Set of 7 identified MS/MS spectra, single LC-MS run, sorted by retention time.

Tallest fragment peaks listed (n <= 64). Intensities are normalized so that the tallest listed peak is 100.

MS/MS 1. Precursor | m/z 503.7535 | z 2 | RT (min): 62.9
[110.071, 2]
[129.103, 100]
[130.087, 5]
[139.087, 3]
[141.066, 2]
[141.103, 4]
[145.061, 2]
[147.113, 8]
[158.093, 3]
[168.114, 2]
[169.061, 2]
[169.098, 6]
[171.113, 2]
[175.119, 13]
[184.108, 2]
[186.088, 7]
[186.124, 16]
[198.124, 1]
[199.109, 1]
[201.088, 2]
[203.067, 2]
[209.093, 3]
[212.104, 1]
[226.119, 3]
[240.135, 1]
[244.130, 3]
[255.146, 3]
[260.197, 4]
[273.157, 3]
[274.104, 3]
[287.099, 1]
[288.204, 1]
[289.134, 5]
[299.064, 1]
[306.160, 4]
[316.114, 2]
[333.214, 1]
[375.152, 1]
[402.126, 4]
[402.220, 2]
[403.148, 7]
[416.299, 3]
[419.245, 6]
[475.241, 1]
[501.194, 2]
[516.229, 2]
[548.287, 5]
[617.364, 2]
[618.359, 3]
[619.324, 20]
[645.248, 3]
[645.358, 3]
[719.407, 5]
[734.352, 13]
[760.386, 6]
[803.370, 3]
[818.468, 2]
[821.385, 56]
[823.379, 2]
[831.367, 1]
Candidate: GKSDAEIMR - very high, 99%
Modified residues: none
Bonds covered: 8 of 8
Matched peaks:
* 158.093 = y1-NH3
* 168.114 = b2-H2O
* 169.098 = b2-NH3
* 175.119 = y1
* 186.124 = b2
* 201.088 = internal-AE
* 203.067 = internal-SD
* 255.146 = b3-H2O
* 273.157 = b3
* 274.104 = internal-SDA
* 289.134 = y2-NH3
* 306.160 = y2
* 316.114 = internal-DAE
* 402.220 = y3-NH3
* 403.148 = internal-SDAE
* 419.245 = y3
* 475.241 = y8^2+
* 548.287 = y4
* 619.324 = y5
* 734.352 = y6
* 803.370 = y7-H2O
* 821.385 = y7

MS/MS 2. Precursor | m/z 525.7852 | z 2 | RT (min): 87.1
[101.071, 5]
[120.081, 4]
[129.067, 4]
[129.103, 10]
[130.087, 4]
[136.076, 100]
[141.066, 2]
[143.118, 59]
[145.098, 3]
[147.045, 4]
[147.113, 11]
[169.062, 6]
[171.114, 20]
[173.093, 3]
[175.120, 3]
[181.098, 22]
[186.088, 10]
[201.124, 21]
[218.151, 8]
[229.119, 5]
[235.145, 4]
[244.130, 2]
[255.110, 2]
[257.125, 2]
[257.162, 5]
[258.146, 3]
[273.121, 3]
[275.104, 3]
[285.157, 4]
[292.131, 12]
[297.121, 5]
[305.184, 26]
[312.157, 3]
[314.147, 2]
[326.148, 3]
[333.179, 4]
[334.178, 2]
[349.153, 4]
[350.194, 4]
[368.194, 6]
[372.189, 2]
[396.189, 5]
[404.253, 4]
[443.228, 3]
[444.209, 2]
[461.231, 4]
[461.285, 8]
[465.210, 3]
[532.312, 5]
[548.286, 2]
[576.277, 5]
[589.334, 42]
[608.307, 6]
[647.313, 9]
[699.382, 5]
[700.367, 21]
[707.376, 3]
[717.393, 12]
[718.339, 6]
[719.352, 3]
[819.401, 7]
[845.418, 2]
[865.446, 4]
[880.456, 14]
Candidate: AVYQGAGVSAK - very high, 99%
Modified residues: none
Bonds covered: 8 of 10
Matched peaks:
* 101.071 = Q immonium
* 129.067 = internal-GA
* 129.103 = y1-H2O
* 130.087 = y1-NH3
* 136.076 = Y immonium
* 143.118 = a2
* 147.113 = y1
* 171.114 = b2
* 186.088 = internal-QG
* 201.124 = y2-NH3
* 218.151 = y2
* 244.130 = internal-GVS
* 257.125 = internal-QGA
* 258.146 = y6-NH3^2+
* 285.157 = internal-GAGV
* 292.131 = internal-YQ
* 305.184 = y3
* 314.147 = internal-QGAG
* 334.178 = b3
* 349.153 = internal-YQG
* 350.194 = y8-H2O^2+
* 404.253 = y4
* 532.312 = y6
* 589.334 = y7
* 647.313 = b7
* 699.382 = y8-H2O
* 700.367 = y8-NH3
* 717.393 = y8
* 880.456 = y9

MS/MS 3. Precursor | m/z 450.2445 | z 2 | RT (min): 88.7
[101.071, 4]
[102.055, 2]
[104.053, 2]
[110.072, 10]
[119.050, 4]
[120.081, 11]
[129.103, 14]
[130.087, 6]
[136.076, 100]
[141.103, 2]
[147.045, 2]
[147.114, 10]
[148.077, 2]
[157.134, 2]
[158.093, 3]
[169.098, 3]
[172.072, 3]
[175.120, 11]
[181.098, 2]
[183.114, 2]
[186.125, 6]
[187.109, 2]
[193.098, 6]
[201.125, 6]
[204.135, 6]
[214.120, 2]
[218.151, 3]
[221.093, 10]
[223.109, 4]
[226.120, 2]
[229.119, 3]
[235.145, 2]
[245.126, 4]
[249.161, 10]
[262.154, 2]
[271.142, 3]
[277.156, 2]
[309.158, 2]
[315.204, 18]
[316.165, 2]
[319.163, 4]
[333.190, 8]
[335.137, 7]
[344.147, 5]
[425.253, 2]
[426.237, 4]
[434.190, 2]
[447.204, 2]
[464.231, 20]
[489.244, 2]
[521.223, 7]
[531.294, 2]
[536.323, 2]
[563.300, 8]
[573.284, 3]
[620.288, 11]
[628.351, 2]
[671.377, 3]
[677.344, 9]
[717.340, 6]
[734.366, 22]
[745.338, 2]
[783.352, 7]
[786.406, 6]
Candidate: LDDIQPAK - high, 90%
Modified residues: none
Bonds covered: 6 of 7
Matched peaks:
* 101.071 = Q immonium
* 129.103 = y1-H2O
* 130.087 = y1-NH3
* 147.114 = y1
* 201.125 = a2
* 218.151 = y2
* 229.119 = b2
* 315.204 = y3
* 344.147 = b3
* 425.253 = y4-H2O
* 426.237 = y4-NH3
* 671.377 = y6
* 786.406 = y7

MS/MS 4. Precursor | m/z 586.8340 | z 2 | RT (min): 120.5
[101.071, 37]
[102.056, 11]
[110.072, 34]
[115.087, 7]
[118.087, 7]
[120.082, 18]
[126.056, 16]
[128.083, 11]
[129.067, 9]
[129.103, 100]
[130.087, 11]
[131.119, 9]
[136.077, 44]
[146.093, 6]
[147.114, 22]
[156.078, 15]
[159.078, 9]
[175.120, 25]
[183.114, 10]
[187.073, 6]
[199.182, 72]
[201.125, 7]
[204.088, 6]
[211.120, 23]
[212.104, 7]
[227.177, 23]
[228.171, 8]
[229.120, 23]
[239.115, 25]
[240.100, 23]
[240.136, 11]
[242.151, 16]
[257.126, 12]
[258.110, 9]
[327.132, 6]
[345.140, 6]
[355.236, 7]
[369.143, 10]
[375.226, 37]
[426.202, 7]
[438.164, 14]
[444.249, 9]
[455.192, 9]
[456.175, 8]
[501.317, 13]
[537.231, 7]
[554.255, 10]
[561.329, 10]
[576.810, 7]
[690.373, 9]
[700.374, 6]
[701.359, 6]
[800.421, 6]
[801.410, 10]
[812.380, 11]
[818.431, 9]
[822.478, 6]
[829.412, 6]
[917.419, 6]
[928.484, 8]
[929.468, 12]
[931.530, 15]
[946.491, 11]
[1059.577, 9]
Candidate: ILQQESVKEV - very high, 99%
Modified residues: none
Bonds covered: 7 of 9
Matched peaks:
* 101.071 = Q immonium
* 102.056 = E immonium
* 118.087 = y1
* 199.182 = a2
* 227.177 = b2
* 229.120 = y2-H2O
* 327.132 = internal-QES-H2O
* 345.140 = internal-QES
* 355.236 = b3
* 375.226 = y3
* 444.249 = internal-ESVK
* 561.329 = y5
* 690.373 = y6
* 800.421 = y7-H2O
* 801.410 = y7-NH3
* 818.431 = y7
* 928.484 = y8-H2O
* 929.468 = y8-NH3
* 946.491 = y8
* 1059.577 = y9

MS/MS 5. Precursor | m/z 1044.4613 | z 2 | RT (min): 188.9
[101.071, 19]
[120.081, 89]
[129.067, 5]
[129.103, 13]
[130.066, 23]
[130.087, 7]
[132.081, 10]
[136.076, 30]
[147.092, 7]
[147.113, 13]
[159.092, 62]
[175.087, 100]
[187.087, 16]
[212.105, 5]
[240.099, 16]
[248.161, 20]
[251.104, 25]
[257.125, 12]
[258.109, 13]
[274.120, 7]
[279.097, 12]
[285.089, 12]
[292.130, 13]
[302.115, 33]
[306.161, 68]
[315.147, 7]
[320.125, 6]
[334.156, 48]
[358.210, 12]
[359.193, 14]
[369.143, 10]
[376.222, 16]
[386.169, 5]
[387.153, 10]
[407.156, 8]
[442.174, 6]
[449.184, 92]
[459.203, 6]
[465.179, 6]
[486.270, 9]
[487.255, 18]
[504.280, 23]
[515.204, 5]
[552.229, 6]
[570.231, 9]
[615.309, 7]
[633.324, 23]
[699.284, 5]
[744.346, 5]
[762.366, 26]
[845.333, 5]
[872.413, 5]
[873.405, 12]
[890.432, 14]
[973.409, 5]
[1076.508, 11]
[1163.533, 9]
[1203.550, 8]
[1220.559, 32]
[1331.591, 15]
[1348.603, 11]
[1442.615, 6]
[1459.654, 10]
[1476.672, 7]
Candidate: FWDYQQGSWQEEQQTK - very high, 99%
Modified residues: none
Bonds covered: 14 of 15
Matched peaks:
* 101.071 = Q immonium
* 120.081 = F immonium
* 129.103 = y1-H2O
* 130.087 = y1-NH3
* 136.076 = Y immonium
* 147.113 = y1
* 159.092 = W immonium
* 240.099 = internal-QE-H2O
* 248.161 = y2
* 251.104 = internal-DY-CO
* 257.125 = internal-QQ
* 258.109 = internal-QE
* 274.120 = internal-SW
* 279.097 = internal-DY
* 292.130 = internal-YQ
* 302.115 = internal-WD
* 306.161 = a2
* 315.147 = internal-WQ
* 334.156 = b2
* 358.210 = y3-H2O
* 359.193 = y3-NH3
* 369.143 = internal-QEE-H2O
* 376.222 = y3
* 386.169 = internal-EQQ
* 387.153 = internal-QEE
* 407.156 = internal-DYQ
* 449.184 = b3
* 459.203 = internal-QGSW
* 465.179 = internal-WDY
* 486.270 = y4-H2O
* 487.255 = y4-NH3
* 504.280 = y4
* 615.309 = y5-H2O
* 633.324 = y5
* 762.366 = y6
* 872.413 = y7-H2O
* 873.405 = y7-NH3
* 890.432 = y7
* 1076.508 = y8
* 1163.533 = y9
* 1220.559 = y10
* 1331.591 = y11-NH3
* 1348.603 = y11
* 1459.654 = y12-NH3
* 1476.672 = y12

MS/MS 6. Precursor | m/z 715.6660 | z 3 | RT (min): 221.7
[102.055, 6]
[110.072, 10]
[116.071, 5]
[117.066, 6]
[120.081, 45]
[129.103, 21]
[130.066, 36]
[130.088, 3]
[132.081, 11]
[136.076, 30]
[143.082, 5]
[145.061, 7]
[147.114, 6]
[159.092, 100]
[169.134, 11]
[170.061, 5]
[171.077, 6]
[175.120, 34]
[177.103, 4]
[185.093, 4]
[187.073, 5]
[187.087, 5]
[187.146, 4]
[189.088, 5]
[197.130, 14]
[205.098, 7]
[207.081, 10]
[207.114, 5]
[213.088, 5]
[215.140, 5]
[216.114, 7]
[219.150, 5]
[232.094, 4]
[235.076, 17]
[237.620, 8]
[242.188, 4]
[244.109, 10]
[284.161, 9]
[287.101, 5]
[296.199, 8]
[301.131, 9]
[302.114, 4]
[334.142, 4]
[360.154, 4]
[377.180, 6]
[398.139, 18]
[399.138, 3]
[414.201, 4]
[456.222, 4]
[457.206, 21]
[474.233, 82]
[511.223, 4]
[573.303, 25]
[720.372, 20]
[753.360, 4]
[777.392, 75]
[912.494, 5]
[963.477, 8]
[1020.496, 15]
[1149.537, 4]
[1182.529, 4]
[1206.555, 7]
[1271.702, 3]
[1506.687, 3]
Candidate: M[Oxidation]SYLKNWGEGWGFVPSDR - very high, 99%
Modified residues: oxidation on M1
Bonds covered: 15 of 17
Matched peaks:
* 102.055 = E immonium
* 120.081 = F immonium
* 136.076 = Y immonium
* 159.092 = W immonium
* 169.134 = internal-VP-CO
* 171.077 = b2-CH4SO
* 175.120 = y1
* 177.103 = internal-GF-CO
* 185.093 = internal-PS
* 187.073 = internal-GE
* 197.130 = internal-VP
* 205.098 = internal-GF
* 207.081 = a2
* 216.114 = internal-WG-CO
* 235.076 = b2
* 237.620 = y4^2+
* 242.188 = internal-LK
* 244.109 = internal-WG
* 284.161 = internal-VPS
* 301.131 = internal-NW
* 334.142 = b3-CH4SO
* 360.154 = y3-NH3
* 377.180 = y3
* 398.139 = b3
* 456.222 = y4-H2O
* 457.206 = y4-NH3
* 474.233 = y4
* 511.223 = b4
* 573.303 = y5
* 720.372 = y6
* 753.360 = b6
* 777.392 = y7
* 963.477 = y8
* 1020.496 = y9
* 1149.537 = y10
* 1182.529 = b10
* 1206.555 = y11
* 1506.687 = y13

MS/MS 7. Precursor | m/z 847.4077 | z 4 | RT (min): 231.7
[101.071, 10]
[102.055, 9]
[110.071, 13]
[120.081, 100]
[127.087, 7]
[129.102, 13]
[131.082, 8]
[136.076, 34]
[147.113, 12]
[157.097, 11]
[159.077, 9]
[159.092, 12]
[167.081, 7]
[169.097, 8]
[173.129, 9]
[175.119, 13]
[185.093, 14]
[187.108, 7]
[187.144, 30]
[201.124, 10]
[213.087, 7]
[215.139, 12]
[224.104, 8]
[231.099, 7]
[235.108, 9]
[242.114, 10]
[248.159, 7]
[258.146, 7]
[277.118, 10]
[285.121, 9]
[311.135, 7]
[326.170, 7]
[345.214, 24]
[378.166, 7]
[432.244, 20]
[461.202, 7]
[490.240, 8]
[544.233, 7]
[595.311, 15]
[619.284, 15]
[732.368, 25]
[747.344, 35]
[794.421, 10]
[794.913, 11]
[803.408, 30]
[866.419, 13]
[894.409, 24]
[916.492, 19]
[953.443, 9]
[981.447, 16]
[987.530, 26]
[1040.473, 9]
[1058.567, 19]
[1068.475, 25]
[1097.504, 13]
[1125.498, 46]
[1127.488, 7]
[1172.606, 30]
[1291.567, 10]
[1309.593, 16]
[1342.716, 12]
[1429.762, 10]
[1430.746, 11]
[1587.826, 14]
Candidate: FRGEEQFSSGPSFETISASGLNAALAHYSPTK - high, 90%
Modified residues: none
Bonds covered: 22 of 31
Matched peaks:
* 101.071 = Q immonium
* 102.055 = E immonium
* 110.071 = H immonium
* 120.081 = F immonium
* 129.102 = y1-H2O
* 131.082 = internal-SA-CO
* 136.076 = Y immonium
* 147.113 = y1
* 157.097 = internal-PS-CO
* 159.077 = internal-SA
* 167.081 = internal-PS-H2O
* 173.129 = internal-IS-CO
* 185.093 = internal-PS
* 187.144 = internal-TI-CO
* 201.124 = internal-IS
* 213.087 = internal-ET-H2O
* 215.139 = internal-TI
* 224.104 = internal-SGP-H2O
* 231.099 = internal-ET
* 235.108 = internal-FS
* 242.114 = internal-SGP
* 248.159 = y2
* 258.146 = internal-SGL
* 277.118 = internal-FE
* 345.214 = y3
* 378.166 = internal-FET
* 432.244 = y4
* 461.202 = internal-PSFE
* 490.240 = b4
* 595.311 = y5
* 619.284 = b5
* 732.368 = y6
* 747.344 = b6
* 794.421 = y16^2+
* 803.408 = y7
* 866.419 = a7
* 894.409 = b7
* 916.492 = y8
* 981.447 = b8
* 987.530 = y9
* 1058.567 = y10
* 1068.475 = b9
* 1097.504 = a10
* 1125.498 = b10
* 1172.606 = y11
* 1291.567 = b12-H2O
* 1309.593 = b12
* 1342.716 = y13
* 1429.762 = y14
* 1587.826 = y16

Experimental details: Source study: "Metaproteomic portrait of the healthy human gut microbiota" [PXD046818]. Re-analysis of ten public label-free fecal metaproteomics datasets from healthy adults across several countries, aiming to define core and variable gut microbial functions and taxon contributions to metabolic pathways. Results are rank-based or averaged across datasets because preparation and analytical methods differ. Fecal samples from existing datasets; LC-MS/MS data-dependent label-free acquisition on Orbitrap instruments, no subcellular or offline peptide fractionation; preparation per original studies. Experimental condition: organism: human gut metagenome; material: feces; clinical group: healthy. The proteins underwent trypsin digestion. Mass spectrometer orbitrap, fragmentation HCD.